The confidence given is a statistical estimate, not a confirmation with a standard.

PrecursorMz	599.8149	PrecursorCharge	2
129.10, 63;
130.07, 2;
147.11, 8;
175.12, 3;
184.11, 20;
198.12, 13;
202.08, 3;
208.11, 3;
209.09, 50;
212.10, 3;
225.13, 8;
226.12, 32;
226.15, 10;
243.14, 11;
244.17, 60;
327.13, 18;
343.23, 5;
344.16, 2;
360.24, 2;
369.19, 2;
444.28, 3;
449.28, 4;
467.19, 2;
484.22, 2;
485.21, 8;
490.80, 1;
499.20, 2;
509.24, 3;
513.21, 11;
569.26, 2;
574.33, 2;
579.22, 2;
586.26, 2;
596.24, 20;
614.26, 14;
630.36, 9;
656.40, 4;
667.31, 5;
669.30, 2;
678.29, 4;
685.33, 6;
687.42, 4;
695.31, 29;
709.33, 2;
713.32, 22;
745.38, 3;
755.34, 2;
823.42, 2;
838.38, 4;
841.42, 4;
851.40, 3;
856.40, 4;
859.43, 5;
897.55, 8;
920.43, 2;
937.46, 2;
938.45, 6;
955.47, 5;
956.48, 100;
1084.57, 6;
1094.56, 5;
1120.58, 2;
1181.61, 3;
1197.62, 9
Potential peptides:
- NKPNDWTVPK: 0.99
Formula: C54H83N15O16; Share of listed intensity explained: 65%; Backbone bonds with an ion: 8 of 9
Assigned peaks: 129.10 (y1-H2O), 147.11 (y1), 184.11 (int(PN-CO)), 212.10 (int(PN)), 225.13 (b2-H2O), 226.12 (b2-NH3), 226.15 (y2-H2O), 243.14 (b2), 244.17 (y2), 327.13 (int(PND)), 343.23 (y3), 444.28 (y4), 513.21 (int(PNDW)), 569.26 (b5), 614.26 (int(PNDWT)), 630.36 (y5), 713.32 (int(PNDWTV)), 755.34 (b6), 838.38 (b7-H2O), 841.42 (y7-H2O), 856.40 (b7), 859.43 (y7), 937.46 (b8-H2O), 955.47 (b8), 956.48 (y8), 1084.57 (y9)

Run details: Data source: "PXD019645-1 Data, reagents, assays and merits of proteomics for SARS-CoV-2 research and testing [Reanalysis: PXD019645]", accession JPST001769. The digest was prepared with trypsin. Spectra were acquired on Orbitrap Fusion Lumos.